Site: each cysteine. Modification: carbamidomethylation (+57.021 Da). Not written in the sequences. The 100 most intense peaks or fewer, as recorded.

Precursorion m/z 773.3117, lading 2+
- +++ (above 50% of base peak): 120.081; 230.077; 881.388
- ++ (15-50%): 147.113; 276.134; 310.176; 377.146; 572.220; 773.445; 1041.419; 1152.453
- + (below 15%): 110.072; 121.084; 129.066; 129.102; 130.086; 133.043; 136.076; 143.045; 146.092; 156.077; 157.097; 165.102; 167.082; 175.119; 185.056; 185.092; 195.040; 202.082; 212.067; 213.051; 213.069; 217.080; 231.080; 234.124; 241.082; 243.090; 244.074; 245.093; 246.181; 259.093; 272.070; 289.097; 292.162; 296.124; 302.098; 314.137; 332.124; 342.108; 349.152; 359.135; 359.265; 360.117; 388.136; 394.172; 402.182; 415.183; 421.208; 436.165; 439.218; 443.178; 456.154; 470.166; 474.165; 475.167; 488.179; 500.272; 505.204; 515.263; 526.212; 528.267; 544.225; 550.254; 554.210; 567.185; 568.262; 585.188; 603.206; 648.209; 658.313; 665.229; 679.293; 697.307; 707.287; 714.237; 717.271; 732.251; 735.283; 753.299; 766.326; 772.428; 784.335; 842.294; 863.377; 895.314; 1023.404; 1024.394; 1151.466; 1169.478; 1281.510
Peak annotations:
y1: 147.113
y2: 310.176
y3: 439.218
y4: 568.262
y5: 697.307
y6: 784.335
y7: 881.388
y8: 1041.419
y9: 1169.478
b2: 230.077
b3: 377.146
b4: 505.204
b5: 665.229
y1-H2O: 129.102
y1-NH3: 130.086
y3-H2O: 421.208
y4-H2O: 550.254
y5-H2O: 679.293
y6-H2O: 766.326
y7-H2O: 863.377
y8-H2O: 1023.404
y8-NH3: 1024.394
y9-H2O: 1151.466
y9-NH3: 1152.453
y11-NH3²⁺: 707.287
b2-H2O: 212.067
b2-NH3: 213.051
b3-H2O: 359.135
b3-NH3: 360.117
b4-NH3: 488.179
b5-NH3: 648.209
a2: 202.082
a3: 349.152
int(PS-CO): 157.097
int(PS-H2O): 167.082
int(PS): 185.092
int(SE): 217.080
int(EE-H2O): 241.082
int(EE): 259.093
int(FQ): 276.134
int(QC): 289.097
int(PSE-H2O): 296.124
int(PSE): 314.137
int(EEE): 388.136
int(FQC): 436.165
int(PSEE): 443.178
int(CPSE): 474.165
int(SEEE): 475.167
int(PSEEE): 572.220
int(PSEEEY): 735.283
immonium F: 120.081
immonium C(cam): 133.043
immonium Y: 136.076
immonium F iso1: 121.084
b2-H2O iso1: 213.069
b2 iso1: 231.080
Sequences that fit: {"DNFQCPSEEEYK": "99%"}
PTMs: only the fixed ones; Chemical formula: C65H92N16O26S; Precursor error: -0.1 ppm; Bond coverage: 10 of 11; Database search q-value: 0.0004; Neutral mass: 1544.609 Da

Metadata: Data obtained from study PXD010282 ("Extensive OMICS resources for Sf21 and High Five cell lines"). The study covers Spodoptera frugiperda and Trichoplusia ni. Experimental condition: strain: Sf21; material: cells; extract: tryptic peptides, high pH reversed-phase prefractionated; method: MaxQuant Andromeda peak list, HCD FTMS. Digestion was done with trypsin. Peaks come from MaxQuant's processed lists, in which most multiply charged fragments are given as 1+.